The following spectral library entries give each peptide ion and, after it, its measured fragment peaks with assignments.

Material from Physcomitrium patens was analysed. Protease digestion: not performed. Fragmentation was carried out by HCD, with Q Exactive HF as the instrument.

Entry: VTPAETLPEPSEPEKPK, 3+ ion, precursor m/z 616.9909
169.097	11	internal-PA
173.129	35	a2+
199.108	7	internal-TP
201.124	32	b2+
227.103	26	internal-PE
244.166	11	y2+
296.125	10	internal-EPS-H2O
298.140	28	internal-PAE
299.682	15	y5++
305.166	13	?
314.135	8	internal-EPS
355.198	14	y6-H2O++
372.261	6	y3+
381.178	12	?
399.188	22	internal-TPAE
447.241	10	y8-H2O++
456.246	100	y8++
484.278	18	y4-NH3+
494.262	33	?
512.272	69	internal-PAETL
540.232	7	internal-PEPSE
544.283	15	?
550.287	48	y15+++
569.294	27	y10++
598.357	58	y5+
625.835	6	y11++
668.326	7	internal-PSEPEK
694.378	6	b7-H2O+
720.358	12	?
727.400	11	y6+
738.368	35	?
740.882	10	y13++
776.399	13	y14++
814.431	21	y7+
824.926	52	y15++
911.484	89	y8+
1040.526	8	y9+
1051.495	5	?
1137.578	86	y10+
1250.663	5	y11+
Confidence in the match: 0.99

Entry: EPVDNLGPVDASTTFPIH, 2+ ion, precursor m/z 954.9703
156.077	20	y1+
178.200	17	?
199.108	12	a2+
199.180	16	?
268.129	9	?
280.166	11	?
366.214	46	y3+
412.220	12	?
423.188	10	b4-H2O+
513.283	13	y4+
537.231	32	b5-H2O+
610.321	11	?
630.347	43	?
650.316	39	b6-H2O+
668.328	10	b6+
675.856	10	?
690.312	9	?
707.338	9	b7-H2O+
718.400	16	?
723.393	15	?
732.398	16	?
775.913	10	?
802.409	10	y7+
832.456	10	?
841.461	81	?
854.474	10	?
873.448	13	y8+
988.476	20	y9+
1052.575	50	?
1072.601	14	?
1184.596	56	y11+
1241.619	100	y12+
1278.743	24	?
1339.759	19	?
1354.703	16	y13+
1396.779	15	?
1468.743	9	y14+
1483.811	10	?
1583.770	12	y15+
1681.914	15	?
Confidence in the match: 0.99

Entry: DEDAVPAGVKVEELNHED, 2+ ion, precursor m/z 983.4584
178.200	5	?
204.086	7	?
245.077	9	b2+
276.108	5	?
325.187	3	internal-VPAG
360.104	23	b3+
400.146	9	y3+
403.147	4	a4+
431.141	59	b4+
502.215	8	a5+
514.190	5	y4+
530.210	16	b5+
652.336	8	?
709.851	4	y13-H2O++
710.344	7	y13-NH3++
718.855	56	y13++
756.315	4	y6+
768.390	7	y14++
803.908	6	y15++
838.418	4	?
852.417	7	b16++
854.387	3	b9+
861.421	3	y16++
885.357	4	y7+
916.938	10	b17++
923.520	5	?
926.442	4	?
967.511	5	?
974.450	5	precursor-H2O++
974.945	14	precursor-NH3++
1037.563	7	?
1112.524	9	y9+
1174.623	7	?
1268.608	7	y11+
1303.664	8	?
1339.645	7	b13+
1418.690	5	y13-H2O+
1419.681	9	y13-NH3+
1436.701	100	y13+
1566.764	7	b15+
Confidence in the match: 0.99

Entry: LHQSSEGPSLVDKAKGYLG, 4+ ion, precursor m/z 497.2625
189.123	18	y2+
199.071	19	?
202.107	17	?
242.113	13	internal-GPS
245.624	13	?
251.150	54	b2+
254.137	16	?
259.129	12	?
263.142	19	?
268.135	17	b5-H2O++
284.683	13	?
323.650	11	?
379.209	38	b3+
382.229	22	?
416.571	27	y12+++
417.240	12	?
426.274	13	?
448.227	18	b4-H2O+
466.240	29	b4+
475.769	12	y9++
478.944	29	?
517.252	19	?
524.314	13	?
532.312	15	y10++
535.263	43	b5-H2O+
553.273	27	b5+
575.827	40	y11++
586.837	24	?
608.341	13	y6+
624.353	78	y12++
652.864	100	y13++
708.380	15	y14-H2O++
717.386	19	y14++
736.436	14	y7+
739.337	15	b7+
762.414	14	?
776.431	25	?
851.461	36	y8+
875.499	35	?
950.530	30	y9+
Confidence in the match: 0.99

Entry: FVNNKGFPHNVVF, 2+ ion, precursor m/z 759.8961
129.102	7	?
138.055	11	?
162.076	8	?
214.119	7	internal-VN
219.149	29	a2+
247.144	16	b2+
265.155	6	y2+
313.187	5	internal-NVV
361.188	7	b3+
402.249	7	?
448.231	13	internal-PHNV
455.221	6	?
504.755	12	?
507.270	8	?
521.268	23	b9++
547.300	11	internal-PHNVV
554.290	6	?
564.293	11	?
569.777	10	b10-NH3++
575.316	23	?
578.289	100	b10++
613.826	30	?
619.312	10	b11-NH3++
627.824	68	b11++
652.321	7	?
660.346	6	b6+
663.360	10	?
677.358	23	b12++
712.378	21	y6+
751.387	11	precursor-NH3++
779.415	5	?
807.416	22	b7+
909.433	5	?
916.469	9	y8+
1008.500	9	?
1041.526	10	b9+
1044.562	6	y9+
1107.569	9	?
1255.630	6	y11-NH3+
1272.645	12	y11+
Confidence in the match: 0.99